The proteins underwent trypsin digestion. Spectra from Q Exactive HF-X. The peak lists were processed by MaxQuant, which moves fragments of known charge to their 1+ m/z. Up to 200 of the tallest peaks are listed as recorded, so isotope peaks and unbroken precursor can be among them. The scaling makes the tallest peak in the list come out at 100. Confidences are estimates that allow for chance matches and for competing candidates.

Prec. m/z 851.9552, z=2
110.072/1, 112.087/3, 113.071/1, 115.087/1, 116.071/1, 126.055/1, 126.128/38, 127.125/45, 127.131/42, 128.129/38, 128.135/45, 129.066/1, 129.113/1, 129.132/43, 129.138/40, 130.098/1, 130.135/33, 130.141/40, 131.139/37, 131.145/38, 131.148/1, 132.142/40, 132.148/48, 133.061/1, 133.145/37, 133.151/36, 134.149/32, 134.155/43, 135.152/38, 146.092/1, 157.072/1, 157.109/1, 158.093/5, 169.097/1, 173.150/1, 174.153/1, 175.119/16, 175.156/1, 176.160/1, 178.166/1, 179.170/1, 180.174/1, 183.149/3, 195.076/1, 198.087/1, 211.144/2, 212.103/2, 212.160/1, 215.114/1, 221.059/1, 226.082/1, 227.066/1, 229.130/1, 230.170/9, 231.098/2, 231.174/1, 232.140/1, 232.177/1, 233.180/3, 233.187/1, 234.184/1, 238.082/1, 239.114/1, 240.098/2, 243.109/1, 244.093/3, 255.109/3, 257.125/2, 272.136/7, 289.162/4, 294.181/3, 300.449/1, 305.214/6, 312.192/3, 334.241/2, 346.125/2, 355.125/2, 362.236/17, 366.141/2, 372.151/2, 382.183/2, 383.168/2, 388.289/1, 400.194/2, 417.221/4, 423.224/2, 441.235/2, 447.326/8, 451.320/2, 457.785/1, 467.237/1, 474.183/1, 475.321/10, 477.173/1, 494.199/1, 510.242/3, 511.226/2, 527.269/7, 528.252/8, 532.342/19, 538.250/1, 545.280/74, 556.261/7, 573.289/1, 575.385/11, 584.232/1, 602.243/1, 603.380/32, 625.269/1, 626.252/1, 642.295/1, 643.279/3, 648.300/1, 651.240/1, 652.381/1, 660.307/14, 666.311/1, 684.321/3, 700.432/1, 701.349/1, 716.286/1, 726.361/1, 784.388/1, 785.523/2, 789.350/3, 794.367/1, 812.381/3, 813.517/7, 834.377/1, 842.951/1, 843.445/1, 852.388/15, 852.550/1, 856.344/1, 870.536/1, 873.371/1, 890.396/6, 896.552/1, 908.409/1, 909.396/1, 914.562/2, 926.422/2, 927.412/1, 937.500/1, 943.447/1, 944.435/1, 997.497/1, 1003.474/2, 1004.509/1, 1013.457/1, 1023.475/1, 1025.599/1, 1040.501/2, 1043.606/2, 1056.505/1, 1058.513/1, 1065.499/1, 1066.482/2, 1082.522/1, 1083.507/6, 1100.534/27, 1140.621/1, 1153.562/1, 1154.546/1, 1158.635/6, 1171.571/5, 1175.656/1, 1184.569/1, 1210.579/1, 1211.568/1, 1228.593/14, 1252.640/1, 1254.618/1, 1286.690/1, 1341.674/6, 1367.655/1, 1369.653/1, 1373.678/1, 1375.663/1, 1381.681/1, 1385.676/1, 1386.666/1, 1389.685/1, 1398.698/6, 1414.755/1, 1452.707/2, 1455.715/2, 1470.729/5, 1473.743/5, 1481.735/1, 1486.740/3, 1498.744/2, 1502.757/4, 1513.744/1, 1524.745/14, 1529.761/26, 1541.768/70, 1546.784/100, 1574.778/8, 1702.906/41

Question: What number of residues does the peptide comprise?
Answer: The peptide has 13 residues.

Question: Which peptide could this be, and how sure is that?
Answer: [TMTpro]-GLGAPLTEDQQNR
Match probability: 99%

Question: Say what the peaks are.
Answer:
| m/z | ion |
|---|---|
| 545.280 | y4 |
| 132.148 | reporter |
| 128.135 | reporter |
| 127.125 | reporter |
| 129.132 | reporter |
| 134.155 | reporter |
| 127.131 | reporter |
| 1702.906 | p |
| 129.138 | reporter |
| 130.141 | reporter |
| 132.142 | reporter |
| 126.128 | reporter |
| 135.152 | reporter |
| 131.145 | reporter |
| 128.129 | reporter |
| 133.145 | reporter |
| 131.139 | reporter |
| 133.151 | reporter |
| 130.135 | reporter |
| 134.149 | reporter |
| 603.380 | b4 |
| 1100.534 | y9 |
| 532.342 | b3 |
| 362.236 | b1 |
| 175.119 | y1 |
| 1228.593 | y11 |
| 660.307 | y5 |
| 575.385 | a4 |
| 475.321 | b2 |
| 528.252 | y4-NH3 |
| 447.326 | a2 |
| 527.269 | y4-H2O |
| 556.261 | int. PLTED |
| 272.136 | y2-NH3 |
| 813.517 | b6 |
| 305.214 | cleaved tag |
| 1341.674 | y12 |
| 1083.507 | y9-NH3 |
| 1158.635 | b9 |
| 890.396 | y7 |
| 1171.571 | y10 |
| 158.093 | y1-NH3 |
| 417.221 | y3 |
| 289.162 | y2 |
| 643.279 | y5-NH3 |
| 112.087 | immonium R-NH3 |
| 789.350 | y6 |
| 244.093 | int. DQ |
| 294.181 | int. PLT-H2O |
| 684.321 | int. PLTEDQ |
| 183.149 | int. PL-CO |
| 312.192 | int. PLT |
| 914.562 | b7 |
| 211.144 | int. PL |
| 785.523 | a6 |
| 400.194 | y3-NH3 |
| 441.235 | int. PLTE |
| 1043.606 | b8 |
| 257.125 | int. QQ |
| 346.125 | int. TED |
| 231.098 | int. TE |
| 372.151 | int. DQQ |
| 334.241 | a1 |
| 1003.474 | y8 |
| 842.951 | p-H2O^2+ |
| 843.445 | p-H2O^2+ M+1 |
| 1211.568 | y11-NH3 |
| 1286.690 | b10 |
| 474.183 | int. TEDQ |
| 700.432 | b5 |
| 157.109 | y1-H2O |
| 642.295 | y5-H2O |
| 129.066 | int. GA |
| 873.371 | y7-NH3 |
| 1082.522 | y9-H2O |
| 896.552 | b7-H2O |
| 1154.546 | y10-NH3 |
| 243.109 | int. QN |
| 229.130 | int. QQ-CO |
| 1153.562 | y10-H2O |
| 131.148 | reporter |
| 129.113 | immonium R |
| 169.097 | int. AP |
| 1210.579 | y11-H2O |
| 1025.599 | b8-H2O |
| 215.114 | int. QN-CO |
| 1414.755 | b11 |
| 1140.621 | b9-H2O |

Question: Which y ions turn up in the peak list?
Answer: y1, y2, y3, y4, y5, y6, y7, y8, y9, y10, y11 and y12.

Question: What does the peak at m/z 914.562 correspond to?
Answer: For m/z 914.562, the assignment is b7: the first 7 residues (GLGAPLT), charge 1+.

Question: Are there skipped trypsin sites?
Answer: No missed cleavages.

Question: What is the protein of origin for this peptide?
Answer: TRIO and F-actin-binding protein (TRIOBP, Q9H2D6), residues 2009 to 2021.